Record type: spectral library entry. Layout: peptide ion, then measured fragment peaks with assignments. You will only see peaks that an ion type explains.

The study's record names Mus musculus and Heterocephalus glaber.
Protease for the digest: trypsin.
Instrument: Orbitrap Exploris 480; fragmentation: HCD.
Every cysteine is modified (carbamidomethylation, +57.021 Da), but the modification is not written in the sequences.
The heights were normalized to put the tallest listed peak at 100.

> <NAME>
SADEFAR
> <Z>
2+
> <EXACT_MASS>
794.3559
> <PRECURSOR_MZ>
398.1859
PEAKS
120.0811   6.9 imm(F); 131.0817   69.0 a2+; 158.0926   3.7 y1-NH3+; 159.0768   29.0 b2+;
175.1194   14.4 y1+; 217.0812   3.6 int(DE-CO); 229.1301   6.0 y2-NH3+; 245.0768   13.9 int(DE);
246.1556   8.2 y2+; 274.1045   6.3 b3+; 376.1978   7.2 y3-NH3+; 392.1429   4.3 int(DEF);
393.2260   29.9 y3+; 504.2563   10.8 y4-H2O+; 522.2682   43.7 y4+; 637.2949   100.0 y5+;
708.3307   15.6 y6+
END
Estimated confidence: near certain

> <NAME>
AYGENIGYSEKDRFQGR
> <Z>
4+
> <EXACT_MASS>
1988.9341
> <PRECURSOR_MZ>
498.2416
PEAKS
136.0759   64.5 imm(Y); 159.0764   9.7 int(GE-CO); 175.1198   5.3 y1+; 187.0718   13.5 int(GE);
193.0974   3.5 int(YG-CO); 207.1131   42.0 a2+; 221.0927   3.6 int(YG); 226.0834   2.4 int(EN-H2O);
235.1073   7.6 b2+; 244.0919   3.0 int(EN); 283.1045   1.5 int(GEN-H2O); 292.1317   1.9 b3+;
301.1151   16.2 int(GEN); 332.1890   3.5 y5++; 350.1335   1.6 int(YGE); 448.2222   3.4 y11+++;
453.7512   5.8 y7++; 464.1797   1.5 int(YGEN); 507.2737   2.0 y4+; 518.2668   5.4 y8++;
553.2763   3.2 y9-NH3++; 561.7870   19.2 y9++; 585.9515   1.9 y15+++; 634.3067   2.1 y10-H2O++;
643.3171   15.0 y10++; 662.8232   4.2 y11-H2O++; 663.3159   9.6 y11-NH3++; 671.8293   100.0 y11++;
719.8613   2.0 y12-NH3++; 728.3703   22.7 y12++; 776.8801   6.2 y13-NH3++; 785.3934   23.3 y13++;
849.9167   2.9 y14++; 878.4247   4.5 y15++
END
Estimated confidence: near certain

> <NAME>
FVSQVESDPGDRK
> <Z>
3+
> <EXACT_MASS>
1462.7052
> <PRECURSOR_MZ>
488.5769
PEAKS
120.0810   100.0 imm(F); 129.1029   18.4 y1-H2O+; 219.1491   50.2 a2+; 247.1430   15.7 b2+;
286.6617   21.1 y5++; 303.2169   8.5 y2+; 315.1681   14.9 int(VSQ); 357.1802   6.9 int(QVE);
444.2179   22.5 b4-H2O+; 475.2641   7.5 y4+; 501.7453   7.4 y9++; 572.3149   87.1 y5+;
609.2910   11.7 y11++; 774.3801   10.0 y7+; 903.4199   22.7 y8+; 1002.4882   15.6 y9+
END
Estimated confidence: near certain